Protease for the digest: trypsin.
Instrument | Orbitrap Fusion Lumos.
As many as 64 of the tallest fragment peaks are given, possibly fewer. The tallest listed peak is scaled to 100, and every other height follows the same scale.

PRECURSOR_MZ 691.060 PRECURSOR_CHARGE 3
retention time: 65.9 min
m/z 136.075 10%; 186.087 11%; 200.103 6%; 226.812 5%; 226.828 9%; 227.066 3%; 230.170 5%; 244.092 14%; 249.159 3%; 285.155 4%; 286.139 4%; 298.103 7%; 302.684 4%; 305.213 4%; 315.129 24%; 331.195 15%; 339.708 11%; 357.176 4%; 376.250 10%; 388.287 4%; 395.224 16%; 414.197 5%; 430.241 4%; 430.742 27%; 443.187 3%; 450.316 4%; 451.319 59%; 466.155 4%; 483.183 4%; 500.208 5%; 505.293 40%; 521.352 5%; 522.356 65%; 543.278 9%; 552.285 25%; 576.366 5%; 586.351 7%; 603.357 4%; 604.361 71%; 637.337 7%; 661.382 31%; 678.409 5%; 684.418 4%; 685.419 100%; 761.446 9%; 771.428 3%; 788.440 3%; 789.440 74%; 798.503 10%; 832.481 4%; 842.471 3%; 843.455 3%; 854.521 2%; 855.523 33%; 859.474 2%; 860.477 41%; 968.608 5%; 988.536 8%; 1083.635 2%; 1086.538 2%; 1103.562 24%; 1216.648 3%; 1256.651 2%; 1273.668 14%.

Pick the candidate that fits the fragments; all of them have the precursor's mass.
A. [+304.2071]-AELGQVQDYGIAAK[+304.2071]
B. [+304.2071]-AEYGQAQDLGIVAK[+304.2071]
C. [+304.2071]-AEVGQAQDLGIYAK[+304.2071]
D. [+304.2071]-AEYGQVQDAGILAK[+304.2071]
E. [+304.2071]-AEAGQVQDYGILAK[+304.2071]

C, which is [+304.2071]-AEVGQAQDLGIYAK[+304.2071]. Compare the matched b and y ions: 4 for A, 4 for B, 17 for C, 4 for D and 9 for E.

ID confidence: almost certain, 99%
Identified fragments: 136.075 is immonium Y, 186.087 is internal-GQ, 200.103 is internal-QA, 244.092 is internal-QD, 285.155 is internal-VGQ, 286.139 is internal-EVG, 305.213 is whole tag, 315.129 is internal-AQD, 357.176 is internal-QDL, 376.250 is b1, 414.197 is internal-EVGQ, 443.187 is internal-QAQD, 451.319 is y1, 505.293 is b2, 522.356 is y2, 576.366 is a3, 586.351 is b3-H2O, 604.361 is b3, 661.382 is b4, 685.419 is y3, 761.446 is a5, 771.428 is b5-H2O, 789.440 is b5, 798.503 is y4, 832.481 is a6, 842.471 is b6-H2O, 843.455 is b6-NH3, 855.523 is y5, 860.477 is b6, 968.608 is y6, 988.536 is b7, 1083.635 is y7, 1086.538 is b8-NH3, 1103.562 is b8, 1216.648 is b9, 1256.651 is b10-NH3, 1273.668 is b10